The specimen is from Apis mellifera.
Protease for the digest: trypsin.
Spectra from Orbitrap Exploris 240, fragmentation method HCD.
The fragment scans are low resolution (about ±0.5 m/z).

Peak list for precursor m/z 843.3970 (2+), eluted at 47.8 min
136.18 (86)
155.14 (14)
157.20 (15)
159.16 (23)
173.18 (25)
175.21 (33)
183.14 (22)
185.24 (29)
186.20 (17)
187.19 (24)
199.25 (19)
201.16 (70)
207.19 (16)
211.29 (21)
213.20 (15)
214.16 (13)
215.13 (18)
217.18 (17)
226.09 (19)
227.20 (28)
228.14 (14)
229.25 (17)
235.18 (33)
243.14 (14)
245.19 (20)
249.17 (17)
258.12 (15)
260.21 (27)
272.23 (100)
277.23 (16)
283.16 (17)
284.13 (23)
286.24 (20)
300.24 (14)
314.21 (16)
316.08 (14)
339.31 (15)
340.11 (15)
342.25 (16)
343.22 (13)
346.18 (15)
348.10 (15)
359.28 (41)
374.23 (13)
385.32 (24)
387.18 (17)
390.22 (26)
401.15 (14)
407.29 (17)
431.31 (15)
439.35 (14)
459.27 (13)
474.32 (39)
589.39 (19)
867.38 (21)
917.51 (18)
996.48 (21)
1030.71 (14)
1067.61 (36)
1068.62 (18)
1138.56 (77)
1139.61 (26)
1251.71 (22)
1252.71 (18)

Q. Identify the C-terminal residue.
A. Arginine (R)

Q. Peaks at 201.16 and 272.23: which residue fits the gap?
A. That is a gap of 71.07, so it matches alanine (A) (residue mass 71.04).

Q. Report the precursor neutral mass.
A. 1684.779 Da. Working: subtract the proton mass 1.00728 from the m/z, then multiply by 2.

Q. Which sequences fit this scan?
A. AEAYLAAEMFDDAIR, near certain

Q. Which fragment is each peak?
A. y1 (175.21); y3 (359.28); y4 (474.32); y5 (589.39); y7 (867.38); y8 (996.48); y9 (1067.61); y10 (1138.56); y11 (1251.71); b2 (201.16); b3 (272.23); y1-18 (157.20); y3-17 (342.25); b2-18 (183.14); a2 (173.18); a4 (407.29); immonium Y (136.18); y9 M+1 (1068.62); y10 M+1 (1139.61); y11 M+1 (1252.71)

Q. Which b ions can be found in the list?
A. b2 and b3.